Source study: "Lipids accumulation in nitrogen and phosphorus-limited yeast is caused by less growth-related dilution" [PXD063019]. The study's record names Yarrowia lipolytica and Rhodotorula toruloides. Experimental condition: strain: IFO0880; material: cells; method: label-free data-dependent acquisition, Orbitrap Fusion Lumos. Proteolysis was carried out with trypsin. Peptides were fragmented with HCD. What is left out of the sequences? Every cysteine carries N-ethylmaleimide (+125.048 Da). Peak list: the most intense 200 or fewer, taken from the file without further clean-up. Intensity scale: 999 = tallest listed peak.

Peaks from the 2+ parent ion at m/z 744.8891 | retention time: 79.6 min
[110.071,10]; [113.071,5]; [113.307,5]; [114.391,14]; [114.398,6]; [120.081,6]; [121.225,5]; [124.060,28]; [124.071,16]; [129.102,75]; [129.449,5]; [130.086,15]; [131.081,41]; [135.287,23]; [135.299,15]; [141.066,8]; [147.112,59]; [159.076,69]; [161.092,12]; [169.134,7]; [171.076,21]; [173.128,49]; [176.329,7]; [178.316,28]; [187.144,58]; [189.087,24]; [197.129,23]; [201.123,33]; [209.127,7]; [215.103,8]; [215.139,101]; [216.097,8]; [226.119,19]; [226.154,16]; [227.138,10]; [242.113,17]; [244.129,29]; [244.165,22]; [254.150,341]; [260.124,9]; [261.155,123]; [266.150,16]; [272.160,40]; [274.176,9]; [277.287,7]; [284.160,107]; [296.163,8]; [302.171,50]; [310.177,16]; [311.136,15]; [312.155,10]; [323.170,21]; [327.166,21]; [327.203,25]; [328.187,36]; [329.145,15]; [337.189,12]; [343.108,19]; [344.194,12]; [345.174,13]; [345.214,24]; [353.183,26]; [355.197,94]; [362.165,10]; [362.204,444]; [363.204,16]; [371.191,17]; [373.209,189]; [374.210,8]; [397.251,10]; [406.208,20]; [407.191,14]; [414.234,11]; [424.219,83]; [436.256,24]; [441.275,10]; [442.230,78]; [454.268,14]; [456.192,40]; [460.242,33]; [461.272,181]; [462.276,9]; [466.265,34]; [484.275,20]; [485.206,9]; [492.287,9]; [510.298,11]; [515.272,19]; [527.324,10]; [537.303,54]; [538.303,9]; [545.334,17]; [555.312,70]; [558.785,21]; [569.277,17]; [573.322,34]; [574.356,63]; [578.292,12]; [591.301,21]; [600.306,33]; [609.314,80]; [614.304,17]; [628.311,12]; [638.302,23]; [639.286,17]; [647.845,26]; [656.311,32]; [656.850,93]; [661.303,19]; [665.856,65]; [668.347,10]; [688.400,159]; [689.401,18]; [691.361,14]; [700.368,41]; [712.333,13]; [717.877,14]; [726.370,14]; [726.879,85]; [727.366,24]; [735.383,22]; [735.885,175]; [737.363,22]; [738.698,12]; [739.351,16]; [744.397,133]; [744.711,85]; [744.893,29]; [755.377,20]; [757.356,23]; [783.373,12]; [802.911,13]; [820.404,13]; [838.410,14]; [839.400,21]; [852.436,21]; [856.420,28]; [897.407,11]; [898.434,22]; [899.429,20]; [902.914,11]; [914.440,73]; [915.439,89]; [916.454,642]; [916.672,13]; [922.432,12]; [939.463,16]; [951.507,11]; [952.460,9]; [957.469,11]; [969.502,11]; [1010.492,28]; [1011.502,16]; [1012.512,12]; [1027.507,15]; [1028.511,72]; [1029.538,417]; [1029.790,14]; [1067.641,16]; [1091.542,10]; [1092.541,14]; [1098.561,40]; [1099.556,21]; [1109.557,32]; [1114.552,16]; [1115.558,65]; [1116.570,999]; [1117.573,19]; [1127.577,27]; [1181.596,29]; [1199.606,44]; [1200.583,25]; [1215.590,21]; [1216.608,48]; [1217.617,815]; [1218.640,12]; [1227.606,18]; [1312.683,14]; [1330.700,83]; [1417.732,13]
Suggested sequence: ASLTSLCNLVTNK (near certain, 99%)
Mods: only the fixed ones; Chemical formula: C63H109N17O22S; Mass error: -1.2 ppm; Explained intensity: 76%; Cleavages seen: 12 of 12; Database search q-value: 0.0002
Assignments: [(1116.570, "y(9)"), (1217.617, "y(10)"), (916.454, "y(7)"), (362.204, "y(3)"), (1029.538, "y(8)"), (254.150, "b(3)-18"), (373.209, "b(4)"), (461.272, "y(4)"), (735.885, "prec-18^2"), (688.400, "y(6)"), (261.155, "y(2)"), (284.160, "int(SLT-18)"), (215.139, "int(LT)"), (355.197, "b(4)-18"), (656.850, "y(11)-18^2"), (1330.700, "y(11)"), (609.314, "y(10)^2"), (442.230, "b(5)-18"), (129.102, "y(1)-18"), (1028.511, "b(9)"), (555.312, "b(6)-18"), (159.076, "b(2)"), (665.856, "y(11)^2"), (574.356, "y(5)"), (147.112, "y(1)"), (187.144, "int(LT-28)"), (302.171, "int(SLT)"), (173.128, "int(SL-28)"), (1199.606, "y(10)-18"), (700.368, "y(12)-18^2"), (131.081, "a(2)"), (272.160, "b(3)"), (1098.561, "y(9)-18"), (456.192, "int(LCN)"), (573.322, "b(6)"), (460.242, "b(5)"), (600.306, "y(10)-18^2"), (201.123, "int(SL)"), (1109.557, "b(10)-18"), (744.893, "prec^2"), (244.129, "y(2)-17"), (1010.492, "b(9)-18"), (1127.577, "b(10)"), (327.203, "int(NLV)"), (1200.583, "y(10)-17"), (345.214, "a(4)"), (189.087, "int(TS)"), (197.129, "int(LT-18)"), (898.434, "y(7)-18"), (244.165, "a(3)"), (558.785, "y(9)^2"), (171.076, "int(TS-18)"), (1099.556, "y(9)-18 M+1"), (899.429, "y(7)-18 M+1"), (515.272, "y(8)^2"), (1117.573, "y(9) M+1"), (343.108, "int(CN)"), (689.401, "y(6) M+1"), (569.277, "int(LCNL)"), (363.204, "y(3) M+1"), (1011.502, "b(9)-18 M+1"), (130.086, "y(1)-17"), (1312.683, "y(11)-18"), (1417.732, "y(12)"), (345.174, "y(3)-17"), (783.373, "b(7)-18"), (1012.512, "b(9)-18 M+2"), (161.092, "int(TS-28)"), (344.194, "y(3)-18"), (897.407, "b(8)-18"), (462.276, "y(4) M+1"), (216.097, "int(TN)"), (374.210, "b(4) M+1"), (141.066, "b(2)-18")]